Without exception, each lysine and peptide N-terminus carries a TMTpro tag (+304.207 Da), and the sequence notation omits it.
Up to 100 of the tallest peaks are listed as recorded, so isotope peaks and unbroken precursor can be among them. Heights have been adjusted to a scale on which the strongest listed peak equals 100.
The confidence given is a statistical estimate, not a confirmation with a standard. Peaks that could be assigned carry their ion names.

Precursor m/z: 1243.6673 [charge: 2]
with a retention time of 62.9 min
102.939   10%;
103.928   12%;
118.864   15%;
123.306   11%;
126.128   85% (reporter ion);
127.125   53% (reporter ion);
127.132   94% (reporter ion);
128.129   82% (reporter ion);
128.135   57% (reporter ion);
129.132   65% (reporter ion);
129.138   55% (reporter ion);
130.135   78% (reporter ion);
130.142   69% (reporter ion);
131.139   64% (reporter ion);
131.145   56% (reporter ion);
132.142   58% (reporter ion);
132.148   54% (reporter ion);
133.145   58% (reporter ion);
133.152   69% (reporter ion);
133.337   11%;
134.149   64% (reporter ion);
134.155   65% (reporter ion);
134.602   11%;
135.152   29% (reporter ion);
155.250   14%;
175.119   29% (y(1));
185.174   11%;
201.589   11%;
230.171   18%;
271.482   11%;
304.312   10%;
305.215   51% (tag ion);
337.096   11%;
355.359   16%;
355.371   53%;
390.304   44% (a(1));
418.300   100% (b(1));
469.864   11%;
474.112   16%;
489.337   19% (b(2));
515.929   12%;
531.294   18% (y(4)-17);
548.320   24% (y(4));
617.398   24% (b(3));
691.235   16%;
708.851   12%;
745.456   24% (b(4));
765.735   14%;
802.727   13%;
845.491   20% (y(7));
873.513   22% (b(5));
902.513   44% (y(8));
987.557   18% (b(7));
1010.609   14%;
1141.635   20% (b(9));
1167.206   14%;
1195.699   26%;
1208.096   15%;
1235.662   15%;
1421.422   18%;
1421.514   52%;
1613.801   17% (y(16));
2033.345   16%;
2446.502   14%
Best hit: LAQQQGGPGWGAEGPSLPLYR
Estimated confidence: almost certain, 99%
Error: +6.5 ppm | Matched intensity: 76% | Bonds covered: 11 of 20 | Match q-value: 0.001 | From protein: BLOC-2 complex member HPS6 (Hps6, Q8BLY7) | Protein's organism: Mus musculus | Measured neutral mass: 2485.320 Da | Residues the ladder does not order: P8-G9, W10-E13, P15-L17, P18-Y20

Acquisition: Sampled organism(s): Mus musculus. enzyme=trypsin. The peptide ions were fragmented by HCD; the mass spectrometer was Q Exactive HF.